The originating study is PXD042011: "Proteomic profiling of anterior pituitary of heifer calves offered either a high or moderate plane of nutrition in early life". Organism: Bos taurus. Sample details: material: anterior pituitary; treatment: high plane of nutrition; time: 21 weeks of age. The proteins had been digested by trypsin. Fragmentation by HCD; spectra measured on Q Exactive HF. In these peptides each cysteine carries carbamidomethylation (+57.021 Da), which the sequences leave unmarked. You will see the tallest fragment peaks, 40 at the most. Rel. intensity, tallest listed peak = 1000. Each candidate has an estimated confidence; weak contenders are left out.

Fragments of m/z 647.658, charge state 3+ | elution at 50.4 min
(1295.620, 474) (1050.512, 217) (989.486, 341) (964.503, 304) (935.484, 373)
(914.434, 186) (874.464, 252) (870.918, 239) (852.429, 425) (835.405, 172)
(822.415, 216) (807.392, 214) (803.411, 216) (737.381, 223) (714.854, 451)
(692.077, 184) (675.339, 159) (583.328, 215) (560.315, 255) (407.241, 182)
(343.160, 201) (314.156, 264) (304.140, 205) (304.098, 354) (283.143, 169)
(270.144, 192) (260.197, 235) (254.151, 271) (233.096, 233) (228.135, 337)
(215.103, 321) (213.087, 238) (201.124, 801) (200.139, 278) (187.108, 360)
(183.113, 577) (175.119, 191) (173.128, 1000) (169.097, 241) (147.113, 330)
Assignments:
147.113,y1 +K
560.315,y4 +EQR
675.339,y5 +D
822.415,y6 +F
935.484,y7 +L
1050.512,y8 +D
1295.620,y11 +SSA
835.405,y15^2+
870.918,y16^2+ +A
914.434,y17^2+ +S
201.124,b2 +LS
183.113,b2-H2O
254.151,b3-H2O
173.128,a2
Interpretation: LSASSSISSADLFDEQRK (firm)
Share of listed intensity explained: 44%
Bond coverage: 10 of 17
Protein: ADP-ribosylation factor GTPase-activating protein 3 (ARFGAP3, Q17R07)
Residues: 451-468
Stretches of unproven order: S4-I7, S8-A10, E15-R17